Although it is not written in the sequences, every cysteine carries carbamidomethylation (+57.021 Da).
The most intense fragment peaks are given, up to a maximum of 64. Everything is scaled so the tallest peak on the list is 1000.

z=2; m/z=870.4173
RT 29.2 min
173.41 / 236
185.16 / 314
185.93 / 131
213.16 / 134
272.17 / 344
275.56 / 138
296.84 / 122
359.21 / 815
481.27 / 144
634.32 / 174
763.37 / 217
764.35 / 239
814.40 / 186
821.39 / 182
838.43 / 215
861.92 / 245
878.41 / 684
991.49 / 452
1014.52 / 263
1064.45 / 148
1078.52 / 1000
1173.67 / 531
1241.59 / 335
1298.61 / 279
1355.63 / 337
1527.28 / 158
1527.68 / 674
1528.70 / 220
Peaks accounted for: 272.17 (y2 +PR); 359.21 (y3 +S); 878.41 (y8); 991.49 (y9 +I); 1078.52 (y10 +S); 1241.59 (y11 +Y); 1298.61 (y12 +G); 1355.63 (y13 +G); 1527.68 (y15 +GD); 764.35 (y15++); 213.16 (b2 +VL); 1014.52 (y10-CH4SO); 185.16 (a2); 838.43 (precursor-CH4SO++)
Proposed peptides:
1. VLGDGGYSIDSM(+15.99)AVSPR [high]
Formula: C73H118N20O27S
Monoisotopic mass: 1738.8196 Da
Error: +0.3 ppm
Cleavages seen: 9 of 16

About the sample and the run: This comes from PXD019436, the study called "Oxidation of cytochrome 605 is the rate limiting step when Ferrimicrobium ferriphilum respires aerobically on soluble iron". Species: Ferrimicrobium acidiphilum DSM 19497. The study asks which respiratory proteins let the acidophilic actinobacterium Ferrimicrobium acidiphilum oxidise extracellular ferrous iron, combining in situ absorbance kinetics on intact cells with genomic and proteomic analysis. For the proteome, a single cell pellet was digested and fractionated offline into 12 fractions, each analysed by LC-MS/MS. Sample conditions: strain: DSM 19497; material: cells. The peptides come from proteins digested with trypsin. The fragmentation method was HCD, and the measurements were made on Orbitrap Fusion.